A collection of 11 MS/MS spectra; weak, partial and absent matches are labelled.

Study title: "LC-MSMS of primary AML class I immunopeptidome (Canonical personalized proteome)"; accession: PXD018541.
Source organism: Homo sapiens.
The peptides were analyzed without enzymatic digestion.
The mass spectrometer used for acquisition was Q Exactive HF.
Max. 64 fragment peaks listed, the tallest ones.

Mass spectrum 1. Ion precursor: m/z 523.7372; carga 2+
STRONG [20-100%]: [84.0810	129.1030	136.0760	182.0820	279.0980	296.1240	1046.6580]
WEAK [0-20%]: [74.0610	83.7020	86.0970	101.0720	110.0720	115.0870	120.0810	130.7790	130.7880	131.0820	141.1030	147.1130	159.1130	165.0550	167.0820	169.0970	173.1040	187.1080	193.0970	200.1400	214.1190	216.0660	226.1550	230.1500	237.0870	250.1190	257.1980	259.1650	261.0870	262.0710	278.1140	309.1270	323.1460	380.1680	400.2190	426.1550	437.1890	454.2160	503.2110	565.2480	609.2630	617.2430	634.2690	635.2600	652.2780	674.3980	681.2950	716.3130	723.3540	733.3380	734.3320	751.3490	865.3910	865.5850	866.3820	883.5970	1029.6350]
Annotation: 182.0820 y1 +Y, 296.1240 y2 +N, 323.1460 b3 +GQH, 437.1890 b4 +N, 565.2480 b5 +Q, 652.2780 b6 +S, 751.3490 b7 +V, 865.3910 b8 +N, 278.1140 y2-H2O, 279.0980 y2-NH3, 634.2690 b6-H2O, 733.3380 b7-H2O, 723.3540 a7, 380.1680 internal QHN, 101.0720 immonium Q, 110.0720 immonium H, 136.0760 immonium Y
Rank 1: GQHNQSVNY
Probability correct: 99%
Other contenders: n/a
Precursor mass error: +2.0 ppm
Cleavages seen: 6 of 8
Source protein: A-kinase anchor protein 13 (AKAP13, Q12802)
Position in protein: 2102-2110
Measured neutral mass: 1045.460 Da
Stretches of unproven order: G1-H3

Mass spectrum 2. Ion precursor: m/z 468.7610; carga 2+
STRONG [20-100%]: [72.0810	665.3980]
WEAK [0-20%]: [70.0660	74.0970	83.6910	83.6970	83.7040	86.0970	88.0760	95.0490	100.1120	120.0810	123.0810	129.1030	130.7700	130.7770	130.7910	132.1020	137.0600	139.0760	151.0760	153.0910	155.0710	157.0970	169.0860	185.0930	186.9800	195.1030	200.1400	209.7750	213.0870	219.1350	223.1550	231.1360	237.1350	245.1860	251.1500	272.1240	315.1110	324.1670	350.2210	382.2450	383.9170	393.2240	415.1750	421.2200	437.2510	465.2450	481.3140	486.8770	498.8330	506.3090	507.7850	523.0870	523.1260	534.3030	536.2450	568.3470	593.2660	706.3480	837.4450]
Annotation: 132.1020 y1 +L, 245.1860 y2 +L, 382.2450 y3 +H, 481.3140 y4 +V, 568.3470 y5 +S, 665.3980 y6 +P, 837.4450 y8 +GD, 157.0970 b2 +VG, 272.1240 b3 +D, 129.1030 a2, 185.0930 internal PS, 213.0870 internal DP, 223.1550 internal HL-CO, 237.1350 internal VH, 251.1500 internal HL, 324.1670 internal SVH, 350.2210 internal VHL, 421.2200 internal PSVH, 437.2510 internal SVHL, 534.3030 internal PSVHL, 70.0660 immonium P, 72.0810 immonium V, 86.0970 immonium L/I
Rank 1: VGDPSVHLL
Probability correct: 99%
Other contenders: n/a
Precursor mass error: -0.2 ppm
Cleavages seen: 8 of 8
Source protein: F-box/LRR-repeat protein 19 (FBXL19, Q6PCT2)
Position in protein: 610-618
Measured neutral mass: 935.507 Da
Stretches of unproven order: none

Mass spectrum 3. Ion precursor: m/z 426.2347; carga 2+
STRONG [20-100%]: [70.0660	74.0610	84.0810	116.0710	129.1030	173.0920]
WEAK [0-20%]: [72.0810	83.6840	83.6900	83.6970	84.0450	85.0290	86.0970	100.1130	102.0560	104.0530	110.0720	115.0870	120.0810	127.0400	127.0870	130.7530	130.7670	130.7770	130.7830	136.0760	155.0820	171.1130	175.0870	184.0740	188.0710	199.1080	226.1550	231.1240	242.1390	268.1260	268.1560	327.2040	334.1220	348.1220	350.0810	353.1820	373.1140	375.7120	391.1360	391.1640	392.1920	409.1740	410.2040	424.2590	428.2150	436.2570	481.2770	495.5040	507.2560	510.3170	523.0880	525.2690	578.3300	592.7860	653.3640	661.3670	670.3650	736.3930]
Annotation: 116.0710 y1 +P, 173.0920 y2 +G, 428.2150 y5 +PGT, 525.2690 y6 +P, 653.3640 y7 +K, 375.7120 y8(2+) +P, 199.1080 b2 +TP, 327.2040 b3 +K, 424.2590 b4 +P, 578.3300 b6 +PG, 155.0820 y2-H2O, 410.2040 y5-H2O, 507.2560 y6-H2O, 661.3670 b7-H2O, 74.0610 a1, 171.1130 a2, 226.1550 internal PK, 353.1820 internal PPGT, 70.0660 immonium P, 84.0810 immonium K-NH3
Rank 1: TPKPPGTGP
Probability correct: 99%
Other contenders: n/a
Precursor mass error: -0.0 ppm
Cleavages seen: 7 of 8
Source protein: ATP-dependent DNA helicase Q4 (RECQL4, O94761)
Position in protein: 139-147
Measured neutral mass: 850.455 Da
Stretches of unproven order: P5-G6

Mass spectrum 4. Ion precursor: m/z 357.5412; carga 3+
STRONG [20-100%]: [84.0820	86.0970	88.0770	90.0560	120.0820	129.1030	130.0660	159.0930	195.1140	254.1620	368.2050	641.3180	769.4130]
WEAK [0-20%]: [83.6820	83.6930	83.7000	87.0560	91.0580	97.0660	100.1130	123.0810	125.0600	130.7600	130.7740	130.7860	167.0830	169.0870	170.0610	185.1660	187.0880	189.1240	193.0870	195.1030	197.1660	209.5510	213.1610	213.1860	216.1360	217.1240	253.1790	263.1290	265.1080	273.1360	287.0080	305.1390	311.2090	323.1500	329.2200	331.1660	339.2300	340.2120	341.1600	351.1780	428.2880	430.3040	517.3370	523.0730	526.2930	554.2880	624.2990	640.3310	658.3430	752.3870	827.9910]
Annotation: 90.0560 y1 +A, 189.1240 y2 +V, 430.3040 y4 +KL, 517.3370 y5 +S, 254.1620 b2 +RP, 368.2050 b3 +N, 554.2880 b4 +W, 641.3180 b5 +S, 769.4130 b6 +K, 351.1780 b3-NH3, 752.3870 b6-NH3, 340.2120 a3, 526.2930 a4, 185.1660 internal LV-CO, 213.1610 internal LV, 216.1360 internal SK, 311.2090 internal SKL-H2O, 329.2200 internal SKL, 428.2880 internal SKLV, 84.0820 immonium K-NH3, 86.0970 immonium L/I, 87.0560 immonium N, 159.0930 immonium W, 91.0580 y1 13C
Rank 1: RPNWSKLVA
Probability correct: 99%
Other contenders: n/a
Precursor mass error: -1.4 ppm
Cleavages seen: 7 of 8
Source protein: Protein diaphanous homolog 1 (DIAPH1, O60610)
Position in protein: 781-789
Measured neutral mass: 1069.602 Da
Stretches of unproven order: R1-P2

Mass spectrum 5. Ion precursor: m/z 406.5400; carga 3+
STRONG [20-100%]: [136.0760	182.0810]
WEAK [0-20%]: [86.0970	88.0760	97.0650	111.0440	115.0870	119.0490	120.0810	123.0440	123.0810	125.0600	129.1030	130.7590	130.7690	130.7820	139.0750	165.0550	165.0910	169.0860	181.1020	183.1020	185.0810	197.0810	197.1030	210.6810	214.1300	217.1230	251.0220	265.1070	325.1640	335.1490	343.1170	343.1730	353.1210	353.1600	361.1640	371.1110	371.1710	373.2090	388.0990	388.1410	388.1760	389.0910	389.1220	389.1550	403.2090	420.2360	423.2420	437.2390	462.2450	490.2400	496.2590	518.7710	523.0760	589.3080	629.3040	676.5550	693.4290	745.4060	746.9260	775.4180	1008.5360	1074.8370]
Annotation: 182.0810 y1 +Y, 629.3040 y4 +RQY, 214.1300 b2 +GR, 343.1730 b3 +E, 490.2400 b4 +F, 589.3080 b5 +V, 745.4060 b6 +R, 373.2090 b6(2+), 437.2390 b7(2+) +Q, 518.7710 b8(2+) +Y, 197.1030 b2-NH3, 325.1640 b3-H2O, 462.2450 a4, 120.0810 immonium F, 136.0760 immonium Y
Rank 1: GREFVRQYY
Probability correct: 99%
Other contenders: n/a
Precursor mass error: -0.6 ppm
Cleavages seen: 7 of 8
Measured neutral mass: 1216.598 Da
Stretches of unproven order: G1-R2

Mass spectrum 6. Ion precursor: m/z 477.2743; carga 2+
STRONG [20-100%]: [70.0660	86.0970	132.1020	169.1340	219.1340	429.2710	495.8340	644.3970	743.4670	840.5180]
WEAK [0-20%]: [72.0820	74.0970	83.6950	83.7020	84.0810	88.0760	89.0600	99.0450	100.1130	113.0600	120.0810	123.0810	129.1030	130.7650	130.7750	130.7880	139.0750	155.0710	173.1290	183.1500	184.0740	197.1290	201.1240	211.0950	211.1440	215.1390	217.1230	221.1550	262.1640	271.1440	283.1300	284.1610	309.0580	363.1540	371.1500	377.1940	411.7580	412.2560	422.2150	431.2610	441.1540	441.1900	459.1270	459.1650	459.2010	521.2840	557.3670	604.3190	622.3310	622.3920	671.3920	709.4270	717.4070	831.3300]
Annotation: 132.1020 y1 +L, 219.1340 y2 +S, 422.2150 b4, 521.2840 b5 +V, 622.3310 b6 +T, 201.1240 y2-H2O, 604.3190 b6-H2O, 717.4070 b7-H2O, 72.0820 immonium V, 86.0970 immonium L/I
Rank 1: VQHGVTISL
Probability correct: 90%
Other contenders: NVGHLTLSI (10%)
Precursor mass error: -0.1 ppm
Cleavages seen: 5 of 8
Source protein: CX3C chemokine receptor 1 (CX3CR1, P49238)
Position in protein: 143-151
Measured neutral mass: 952.534 Da
Stretches of unproven order: V1-G4

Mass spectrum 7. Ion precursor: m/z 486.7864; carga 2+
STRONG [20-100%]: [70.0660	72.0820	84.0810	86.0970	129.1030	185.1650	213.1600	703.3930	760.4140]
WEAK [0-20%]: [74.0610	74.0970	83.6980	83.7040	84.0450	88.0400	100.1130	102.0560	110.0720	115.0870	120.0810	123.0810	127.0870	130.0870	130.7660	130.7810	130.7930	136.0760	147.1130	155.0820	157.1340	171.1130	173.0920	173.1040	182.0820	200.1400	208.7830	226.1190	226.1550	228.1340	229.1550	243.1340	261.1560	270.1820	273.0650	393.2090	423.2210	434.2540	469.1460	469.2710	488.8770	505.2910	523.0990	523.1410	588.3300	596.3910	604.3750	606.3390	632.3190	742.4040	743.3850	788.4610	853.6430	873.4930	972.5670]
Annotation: 147.1130 y1 +K, 434.2540 y3 +MR, 505.2910 y4 +A, 606.3390 y5 +T, 703.3930 y6 +P, 760.4140 y7 +G, 873.4930 y8 +L, 213.1600 b2 +VL, 270.1820 b3 +G, 129.1030 y1-H2O, 130.0870 y1-NH3, 588.3300 y5-H2O, 742.4040 y7-H2O, 743.3850 y7-NH3, 185.1650 a2, 972.5670 precursor, 127.0870 internal GP-CO, 155.0820 internal GP, 171.1130 internal LG, 173.0920 internal TA, 70.0660 immonium P, 72.0820 immonium V, 74.0610 immonium T, 84.0810 immonium K-NH3, 86.0970 immonium L/I
Rank 1: VLGPTAMRK
Probability correct: 99%
Other contenders: n/a
Precursor mass error: -0.4 ppm
Cleavages seen: 7 of 8
Source protein: Myeloperoxidase (MPO, P05164)
Position in protein: 466-474
Measured neutral mass: 971.558 Da
Stretches of unproven order: M7-R8

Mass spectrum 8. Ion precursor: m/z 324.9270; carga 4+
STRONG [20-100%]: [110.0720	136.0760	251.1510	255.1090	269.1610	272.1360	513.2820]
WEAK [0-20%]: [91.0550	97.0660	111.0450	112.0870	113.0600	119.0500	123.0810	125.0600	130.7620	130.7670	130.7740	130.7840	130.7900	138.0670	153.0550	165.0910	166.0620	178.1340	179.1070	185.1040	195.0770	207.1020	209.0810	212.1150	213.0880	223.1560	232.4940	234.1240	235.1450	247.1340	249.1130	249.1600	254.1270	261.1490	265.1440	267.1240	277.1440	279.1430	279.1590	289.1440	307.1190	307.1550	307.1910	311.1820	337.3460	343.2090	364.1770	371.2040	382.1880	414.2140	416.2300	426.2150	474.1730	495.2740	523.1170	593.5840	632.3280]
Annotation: 269.1610 y2 +HL, 416.2300 y3 +F, 513.2820 y4 +P, 272.1360 b2 +DR, 371.2040 b3 +V, 251.1510 y2-H2O, 495.2740 y4-H2O, 254.1270 b2-H2O, 255.1090 b2-NH3, 343.2090 a3, 382.1880 internal HPF, 414.2140 internal YIH, 110.0720 immonium H, 112.0870 immonium R-NH3, 136.0760 immonium Y
Rank 1: DRVYIHPFHL
Probability correct: 99%
Other contenders: n/a
Precursor mass error: +1.1 ppm
Cleavages seen: 5 of 9
Source protein: Angiotensinogen (AGT, P01019)
Position in protein: 25-34
Measured neutral mass: 1295.679 Da
Stretches of unproven order: D1-R2, Y4-H6, H9-L10

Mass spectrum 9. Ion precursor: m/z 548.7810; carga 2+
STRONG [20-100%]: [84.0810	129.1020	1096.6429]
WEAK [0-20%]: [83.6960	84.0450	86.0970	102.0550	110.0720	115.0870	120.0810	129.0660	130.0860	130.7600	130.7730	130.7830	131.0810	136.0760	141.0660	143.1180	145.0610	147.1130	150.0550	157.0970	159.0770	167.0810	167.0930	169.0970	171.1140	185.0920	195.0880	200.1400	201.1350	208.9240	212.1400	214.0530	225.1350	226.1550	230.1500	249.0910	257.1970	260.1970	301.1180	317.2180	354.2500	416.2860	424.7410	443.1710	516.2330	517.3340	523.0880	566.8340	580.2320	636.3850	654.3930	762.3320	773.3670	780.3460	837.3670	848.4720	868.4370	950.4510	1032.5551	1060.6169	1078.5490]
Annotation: 147.1130 y1 +K, 260.1970 y2 +L, 317.2180 y3 +G, 416.2860 y4 +V, 517.3340 y5 +T, 654.3930 y6 +H, 848.4720 y8 +GH, 424.7410 y8(2+), 249.0910 b2 +TM[Oxidation], 443.1710 b4 +GH, 580.2320 b5 +H, 780.3460 b7 +TV, 837.3670 b8 +G, 950.4510 b9 +L, 129.1020 y1-H2O, 130.0860 y1-NH3, 636.3850 y6-H2O, 185.0920 b2-CH4SO, 516.2330 b5-CH4SO, 762.3320 b7-H2O, 773.3670 b8-CH4SO, 84.0810 immonium K-NH3, 86.0970 immonium L/I, 110.0720 immonium H
Rank 1: TM[Oxidation]GHHTVGLK
Probability correct: 99%
Other contenders: n/a
Precursor mass error: -1.9 ppm
Cleavages seen: 7 of 9
Source protein: Neuroblast differentiation-associated protein AHNAK (AHNAK, Q09666)
Position in protein: 76-85
Measured neutral mass: 1095.547 Da
Stretches of unproven order: T1-M2, G3-H4

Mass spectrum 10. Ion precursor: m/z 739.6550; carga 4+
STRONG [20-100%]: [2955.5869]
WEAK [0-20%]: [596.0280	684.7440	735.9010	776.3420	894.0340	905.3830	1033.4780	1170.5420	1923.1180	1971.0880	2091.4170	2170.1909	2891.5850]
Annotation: 776.3420 y5, 905.3830 y6 +E, 1033.4780 y7 +K, 1170.5420 y8 +H, 596.0280 b14(3+), 1923.1180 b15 +H, 2955.5869 precursor
Rank 1: KARRKLIYEKAKHYHKEYRQM[Oxidation]Y
Probability correct: 60%
Other contenders: n/a
Measured neutral mass: 2954.591 Da

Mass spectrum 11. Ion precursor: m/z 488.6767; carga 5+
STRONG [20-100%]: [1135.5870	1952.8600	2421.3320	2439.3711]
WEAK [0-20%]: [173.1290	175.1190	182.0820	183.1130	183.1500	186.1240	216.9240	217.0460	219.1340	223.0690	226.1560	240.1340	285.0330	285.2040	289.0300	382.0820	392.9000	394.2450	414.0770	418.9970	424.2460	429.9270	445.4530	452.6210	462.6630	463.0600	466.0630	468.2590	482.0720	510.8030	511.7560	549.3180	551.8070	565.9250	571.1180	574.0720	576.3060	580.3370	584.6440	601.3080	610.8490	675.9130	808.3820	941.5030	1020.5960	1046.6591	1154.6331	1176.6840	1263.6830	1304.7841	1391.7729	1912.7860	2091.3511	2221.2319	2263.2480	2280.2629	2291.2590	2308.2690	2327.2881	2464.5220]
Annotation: 219.1340 y2 +SL, 1135.5870 y9, 1263.6830 y10 +K, 1391.7729 y11 +K, 285.2040 b2 +RK, 468.2590 b7(2+), 1176.6840 b9 +IK, 392.9000 b9(3+), 1304.7841 b10 +K, 2221.2319 b17, 2308.2690 b18 +S, 1154.6331 b18(2+), 580.3370 b9-NH3(2+), 2291.2590 b18-NH3, 2280.2629 a18, 2439.3711 precursor
Rank 1: RKWHRNGIKKPRSQRYESL
Probability correct: 90%
Other contenders: n/a
Precursor mass error: -2.0 ppm
Cleavages seen: 7 of 18
Source protein: Large ribosomal subunit protein eL29 (RPL29, P47914)
Position in protein: 14-32
Measured neutral mass: 2438.347 Da
Stretches of unproven order: R1-K2, W3-G7, P11-E17